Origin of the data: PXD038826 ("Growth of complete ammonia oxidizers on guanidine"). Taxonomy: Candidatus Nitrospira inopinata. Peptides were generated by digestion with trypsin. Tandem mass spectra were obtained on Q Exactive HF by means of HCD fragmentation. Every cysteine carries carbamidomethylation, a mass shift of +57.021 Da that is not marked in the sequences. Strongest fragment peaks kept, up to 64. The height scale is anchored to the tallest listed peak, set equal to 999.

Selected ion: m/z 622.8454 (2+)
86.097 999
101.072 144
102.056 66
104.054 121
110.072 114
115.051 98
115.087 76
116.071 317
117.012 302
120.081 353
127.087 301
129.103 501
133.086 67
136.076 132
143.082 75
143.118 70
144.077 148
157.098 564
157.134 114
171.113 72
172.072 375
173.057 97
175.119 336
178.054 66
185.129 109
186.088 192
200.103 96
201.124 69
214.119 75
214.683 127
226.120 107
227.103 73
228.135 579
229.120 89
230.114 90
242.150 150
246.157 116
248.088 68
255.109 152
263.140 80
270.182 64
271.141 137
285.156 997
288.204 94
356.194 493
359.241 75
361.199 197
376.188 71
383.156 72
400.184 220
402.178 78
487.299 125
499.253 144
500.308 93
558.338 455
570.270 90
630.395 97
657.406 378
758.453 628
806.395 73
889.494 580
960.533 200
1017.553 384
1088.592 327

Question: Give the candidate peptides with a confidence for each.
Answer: [Carbamyl]-LAGAMTVAQIAR [0.90]

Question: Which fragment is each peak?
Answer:
86.097	immonium L/I
285.156	b3+
758.453	y7+
889.494	y8+
228.135	b2+
157.098	b1+
129.103	a1+
356.194	b4+
558.338	y5+
1017.553	y10+
657.406	y6+
175.119	y1+
1088.592	y11+
960.533	y9+
242.150	internal QI
101.072	immonium Q
487.299	y4+
104.054	immonium M
246.157	y2+
157.134	internal IA-CO
185.129	internal IA
200.103	internal AQ
570.270	b6-H2O+
359.241	y3+
171.113	internal VA
143.118	internal VA-CO
201.124	internal TV